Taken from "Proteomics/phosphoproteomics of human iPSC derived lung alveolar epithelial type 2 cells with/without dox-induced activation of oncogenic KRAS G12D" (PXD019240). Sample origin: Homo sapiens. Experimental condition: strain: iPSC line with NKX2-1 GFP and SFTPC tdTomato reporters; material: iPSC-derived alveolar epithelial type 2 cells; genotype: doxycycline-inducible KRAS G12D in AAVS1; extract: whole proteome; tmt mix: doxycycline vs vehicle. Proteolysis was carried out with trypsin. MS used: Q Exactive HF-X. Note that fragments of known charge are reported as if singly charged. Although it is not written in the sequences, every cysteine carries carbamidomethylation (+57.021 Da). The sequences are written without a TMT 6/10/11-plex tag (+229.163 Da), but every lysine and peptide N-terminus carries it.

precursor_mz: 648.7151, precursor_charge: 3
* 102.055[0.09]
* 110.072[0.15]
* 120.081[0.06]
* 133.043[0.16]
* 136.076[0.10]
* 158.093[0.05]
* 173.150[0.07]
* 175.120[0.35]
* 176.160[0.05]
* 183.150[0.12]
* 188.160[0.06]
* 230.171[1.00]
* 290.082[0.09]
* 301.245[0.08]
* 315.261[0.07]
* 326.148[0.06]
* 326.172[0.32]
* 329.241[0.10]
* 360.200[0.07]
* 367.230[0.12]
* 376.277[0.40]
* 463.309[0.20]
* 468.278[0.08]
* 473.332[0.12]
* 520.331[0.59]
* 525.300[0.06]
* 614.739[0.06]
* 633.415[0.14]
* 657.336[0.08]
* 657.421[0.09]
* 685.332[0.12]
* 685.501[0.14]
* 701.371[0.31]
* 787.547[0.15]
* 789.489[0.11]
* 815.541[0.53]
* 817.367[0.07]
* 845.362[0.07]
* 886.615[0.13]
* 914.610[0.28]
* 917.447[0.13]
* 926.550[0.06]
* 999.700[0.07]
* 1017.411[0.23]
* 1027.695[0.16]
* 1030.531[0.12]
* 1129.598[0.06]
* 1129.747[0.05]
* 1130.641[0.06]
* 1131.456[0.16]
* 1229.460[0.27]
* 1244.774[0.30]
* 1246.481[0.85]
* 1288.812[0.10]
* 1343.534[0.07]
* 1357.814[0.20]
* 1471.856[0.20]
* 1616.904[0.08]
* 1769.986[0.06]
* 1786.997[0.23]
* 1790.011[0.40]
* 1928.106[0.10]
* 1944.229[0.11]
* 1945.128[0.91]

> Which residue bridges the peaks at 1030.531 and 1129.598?
Gap 99.067: valine (V), residue mass 99.068.

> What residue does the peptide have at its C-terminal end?
R (arginine).

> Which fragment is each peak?
175.120 -> y1 +R; 360.200 -> y3 +GQ; 701.371 -> y6 +NNL; 917.447 -> y8 +TD; 1030.531 -> y9 +L; 1129.598 -> y10 +V; 329.241 -> b1 +V; 815.541 -> b3 +KE; 914.610 -> b4 +V; 1027.695 -> b5 +L; 1357.814 -> b8 +TDN; 1471.856 -> b9 +N; 158.093 -> y1-NH3; 301.245 -> a1; 787.547 -> a3; 886.615 -> a4; 999.700 -> a5; 102.055 -> imm. E; 230.171 -> cleaved tag

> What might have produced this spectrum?
VKEVLTDNNLGQR
Posterior probability: 99%
Other contenders: none found

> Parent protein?
Homeobox protein cut-like 1 (CUX1, P39880), residues 1135 to 1147 (shared; other genes: 1).

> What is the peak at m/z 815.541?
What appears at m/z 815.541 is b3, namely the first 3 residues (VKE), charge 1+.

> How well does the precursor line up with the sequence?
Theoretical m/z 648.7141; mass error +1.5 ppm.